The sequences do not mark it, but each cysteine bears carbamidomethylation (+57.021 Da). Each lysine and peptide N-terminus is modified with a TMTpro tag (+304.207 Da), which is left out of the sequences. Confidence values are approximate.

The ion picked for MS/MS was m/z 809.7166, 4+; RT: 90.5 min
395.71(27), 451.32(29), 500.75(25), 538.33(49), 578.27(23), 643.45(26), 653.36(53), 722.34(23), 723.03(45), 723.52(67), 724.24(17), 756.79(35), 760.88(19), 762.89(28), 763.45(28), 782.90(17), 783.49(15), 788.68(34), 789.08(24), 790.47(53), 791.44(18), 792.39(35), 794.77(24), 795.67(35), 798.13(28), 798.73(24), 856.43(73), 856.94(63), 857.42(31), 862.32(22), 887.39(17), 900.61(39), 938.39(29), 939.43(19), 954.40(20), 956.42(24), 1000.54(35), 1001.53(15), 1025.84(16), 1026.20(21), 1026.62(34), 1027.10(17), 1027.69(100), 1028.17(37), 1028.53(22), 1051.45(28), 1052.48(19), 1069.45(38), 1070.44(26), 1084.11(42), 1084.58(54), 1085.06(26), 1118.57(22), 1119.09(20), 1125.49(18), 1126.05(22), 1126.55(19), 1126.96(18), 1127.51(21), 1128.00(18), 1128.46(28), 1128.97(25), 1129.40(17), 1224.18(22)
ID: ASDGSFSLPLKPVISQPIHDSK
Probability: 99%
Formula: C128[13C]21H242N30[15N]6O42
Monoisotopic mass: 3234.8434 Da
Error: -1.9 ppm
Bonds covered: 10 of 21
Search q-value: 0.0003
Peak assignments:
395.71,y4++
451.32,y1
500.75,y6++
538.33,y2
578.27,b3
653.36,y3
722.34,b5
762.89,y11++
790.47,y4
791.44,y4 isotope
856.43,b11++
938.39,b7-H2O
939.43,b7-H2O isotope
954.40,b13++ or y21+++
956.42,b7
1000.54,y6
1001.53,y6 isotope
1069.45,b8
1070.44,b8 isotope
1084.58,y14++
1118.57,b16++
1224.18,b18++

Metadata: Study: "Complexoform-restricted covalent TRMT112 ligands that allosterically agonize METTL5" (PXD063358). Sample origin: Homo sapiens. Enzymatic digestion was performed using trypsin. Precursors were fragmented using CID. Fragment tolerance: 0.5 m/z.